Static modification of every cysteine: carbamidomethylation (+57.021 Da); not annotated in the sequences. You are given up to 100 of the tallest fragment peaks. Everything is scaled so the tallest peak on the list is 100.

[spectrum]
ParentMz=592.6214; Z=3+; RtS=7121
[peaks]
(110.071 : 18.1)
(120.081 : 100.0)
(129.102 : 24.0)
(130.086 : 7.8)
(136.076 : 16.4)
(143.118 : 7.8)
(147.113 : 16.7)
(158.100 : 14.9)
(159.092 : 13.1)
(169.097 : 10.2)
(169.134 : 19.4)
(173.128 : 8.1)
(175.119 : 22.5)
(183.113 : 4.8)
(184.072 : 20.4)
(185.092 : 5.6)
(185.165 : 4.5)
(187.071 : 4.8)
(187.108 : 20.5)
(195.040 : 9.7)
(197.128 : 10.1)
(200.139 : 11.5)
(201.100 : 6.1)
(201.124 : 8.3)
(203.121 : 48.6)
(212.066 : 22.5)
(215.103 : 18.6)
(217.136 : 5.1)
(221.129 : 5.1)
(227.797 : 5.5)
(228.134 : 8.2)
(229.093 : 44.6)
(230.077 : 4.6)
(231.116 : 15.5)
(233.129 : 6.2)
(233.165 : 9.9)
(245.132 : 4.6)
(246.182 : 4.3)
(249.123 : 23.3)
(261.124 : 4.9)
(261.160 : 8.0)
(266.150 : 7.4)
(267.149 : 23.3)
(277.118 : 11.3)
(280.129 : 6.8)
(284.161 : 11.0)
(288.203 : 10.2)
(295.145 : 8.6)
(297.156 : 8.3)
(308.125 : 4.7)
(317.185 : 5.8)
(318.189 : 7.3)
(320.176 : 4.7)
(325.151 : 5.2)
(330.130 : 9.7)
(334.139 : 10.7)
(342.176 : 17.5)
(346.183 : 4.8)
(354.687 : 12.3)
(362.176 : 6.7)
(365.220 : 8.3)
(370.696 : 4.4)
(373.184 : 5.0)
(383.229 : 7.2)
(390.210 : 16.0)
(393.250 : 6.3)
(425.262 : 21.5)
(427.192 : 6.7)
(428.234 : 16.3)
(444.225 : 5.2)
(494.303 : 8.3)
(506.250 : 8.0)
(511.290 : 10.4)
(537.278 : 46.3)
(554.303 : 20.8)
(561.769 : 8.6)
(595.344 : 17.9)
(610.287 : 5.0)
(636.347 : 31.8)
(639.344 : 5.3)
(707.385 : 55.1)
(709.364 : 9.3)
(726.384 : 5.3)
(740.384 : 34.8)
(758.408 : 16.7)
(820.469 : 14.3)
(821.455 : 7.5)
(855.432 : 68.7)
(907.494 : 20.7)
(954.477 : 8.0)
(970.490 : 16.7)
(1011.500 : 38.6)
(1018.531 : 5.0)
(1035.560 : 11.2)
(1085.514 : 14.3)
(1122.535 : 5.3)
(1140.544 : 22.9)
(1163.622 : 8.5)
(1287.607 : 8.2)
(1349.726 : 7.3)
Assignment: NNLFFEGVDWEHIR
Probability correct: 99%
Theoretical neutral mass: 1774.8427 Da
Matched intensity: 35%
Bond coverage: 11 of 13
Protein: Serine/threonine-protein kinase 38 (Stk38, Q91VJ4)
Protein positions: 378-391
Precursor neutral mass: 1774.842 Da
Residues whose order the peaks leave open: V8-D9
Peak identities: 110.07 = Imm-H; 120.08 = Imm-F; 159.09 = Imm-W; 175.12 = y1; 201.10 = a2; 212.07 = b2-NH3; 229.09 = b2; 288.20 = y2; 325.15 = b3-NH3; 334.14 = int(FEG); 342.18 = b3; 370.70 = y5 2+; 425.26 = y3; 506.25 = y8 2+; 537.28 = y4-NH3; 554.30 = y4; 561.77 = y9-H2O 2+; 740.38 = y5; 954.48 = y7; 1011.50 = y8; 1122.54 = y9-H2O; 1140.54 = y9; 1287.61 = y10
Apparently also in the isolation window: MVPVSVQQSLAVFSQR (3+, m/z 592.65): 231.12 = b2; 390.21 = y3; 636.35 = y5; 707.39 = y6; 820.47 = y7; 907.49 = y8; 1035.56 = y9; 1163.62 = y10

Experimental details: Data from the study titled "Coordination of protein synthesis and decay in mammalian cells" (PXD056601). Species sampled: Mus musculus. Peptides were generated by digestion with trypsin. The instrument was Orbitrap Exploris 480, and the fragmentation method was HCD.